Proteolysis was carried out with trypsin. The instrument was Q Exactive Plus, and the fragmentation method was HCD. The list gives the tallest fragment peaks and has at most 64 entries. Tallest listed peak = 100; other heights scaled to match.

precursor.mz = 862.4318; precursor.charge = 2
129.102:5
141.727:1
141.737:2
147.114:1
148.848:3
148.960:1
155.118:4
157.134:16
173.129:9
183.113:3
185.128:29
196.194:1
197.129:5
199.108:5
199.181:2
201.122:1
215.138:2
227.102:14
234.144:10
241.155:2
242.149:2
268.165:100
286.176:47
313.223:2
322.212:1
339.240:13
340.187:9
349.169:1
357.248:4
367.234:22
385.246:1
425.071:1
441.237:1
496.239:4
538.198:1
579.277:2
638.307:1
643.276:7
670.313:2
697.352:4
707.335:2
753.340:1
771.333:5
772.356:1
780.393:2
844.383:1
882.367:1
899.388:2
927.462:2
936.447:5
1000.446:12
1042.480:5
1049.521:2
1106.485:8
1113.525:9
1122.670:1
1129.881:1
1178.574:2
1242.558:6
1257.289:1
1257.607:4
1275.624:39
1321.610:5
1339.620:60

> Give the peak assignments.
147.114 (y1) | 234.144 (y2) | 349.169 (y3) | 496.239 (y4) | 643.276 (y5) | 771.333 (y6) | 899.388 (y7) | 1000.446 (y8) | 1113.525 (y9) | 1242.558 (y10) | 1339.620 (y11) | 670.313 (y11++) | 185.128 (b2) | 286.176 (b3) | 385.246 (b4) | 129.102 (y1-H2O) | 579.277 (y5-CH4SO) | 707.335 (y6-CH4SO) | 882.367 (y7-NH3) | 936.447 (y8-CH4SO) | 1049.521 (y9-CH4SO) | 1178.574 (y10-CH4SO) | 1275.624 (y11-CH4SO) | 1321.610 (y11-H2O) | 268.165 (b3-H2O) | 367.234 (b4-H2O) | 157.134 (a2) | 357.248 (a4) | 173.129 (int(TV-CO)) | 183.113 (int(TV-H2O)) | 197.129 (int(VP)) | 199.108 (int(PE-CO)) | 201.122 (int(TV)) | 215.138 (int(LT)) | 227.102 (int(PE)) | 340.187 (int(PEL)) | 441.237 (int(PELT)) | 538.198 (int(QM[Oxidation]FD)) | 697.352 (int(PELTQQ))

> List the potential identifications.
ALTVPELTQQM[Oxidation]FDSK [99%]

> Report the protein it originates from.
Tubulin beta-2A chain (Tubb2a, Q7TMM9), residues 283 to 297; it is shared, with other genes numbering 1.

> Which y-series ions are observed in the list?
y1, y2, y3, y4, y5, y6, y7, y8, y9, y10 and y11.